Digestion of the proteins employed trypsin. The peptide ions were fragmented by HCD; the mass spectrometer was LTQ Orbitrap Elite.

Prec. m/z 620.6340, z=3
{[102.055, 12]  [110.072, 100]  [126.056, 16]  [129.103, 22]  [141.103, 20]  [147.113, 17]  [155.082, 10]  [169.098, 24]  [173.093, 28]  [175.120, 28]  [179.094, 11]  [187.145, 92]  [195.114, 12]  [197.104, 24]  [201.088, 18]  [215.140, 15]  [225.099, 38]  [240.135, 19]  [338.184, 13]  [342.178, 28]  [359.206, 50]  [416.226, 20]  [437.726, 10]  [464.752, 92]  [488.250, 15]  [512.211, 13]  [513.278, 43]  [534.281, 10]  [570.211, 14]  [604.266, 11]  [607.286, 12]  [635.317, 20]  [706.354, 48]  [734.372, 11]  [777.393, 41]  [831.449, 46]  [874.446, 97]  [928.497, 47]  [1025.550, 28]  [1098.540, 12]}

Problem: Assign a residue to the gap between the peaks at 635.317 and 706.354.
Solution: The residue mass of alanine (A) is 71.037, which matches the gap of 71.037.

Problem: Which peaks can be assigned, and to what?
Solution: {"y1": 175.120, "y3": 359.206, "y4": 488.250, "y5": 635.317, "y6": 706.354, "y7": 777.393, "y8": 874.446, "y8²⁺": 437.726, "y10": 1098.540, "b2": 201.088, "b5": 512.211, "y3-NH3": 342.178, "b6-H2O": 607.286, "a2": 173.093, "PA-CO internal": 141.103, "PA internal": 169.098, "SH-CO internal": 197.104, "SH internal": 225.099, "PAA internal": 240.135, "HSL internal": 338.184, "Imm-E": 102.055, "Imm-H": 110.072}

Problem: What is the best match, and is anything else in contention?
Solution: AESHSLHSHPAAFEPSR
Estimated probability: 99%

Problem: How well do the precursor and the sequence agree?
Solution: The deviation from the calculated m/z of 620.6310 is +4.9 ppm.

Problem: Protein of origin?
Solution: Genetic suppressor element 1 (GSE1, Q14687), residues 600 to 616.

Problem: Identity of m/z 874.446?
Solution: At m/z 874.446 the ion is y8, which denotes the last 8 residues (PAAFEPSR), charge 1+.

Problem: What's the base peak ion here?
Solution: You are looking at Imm-H at m/z 110.072, which corresponds to the immonium ion of histidine.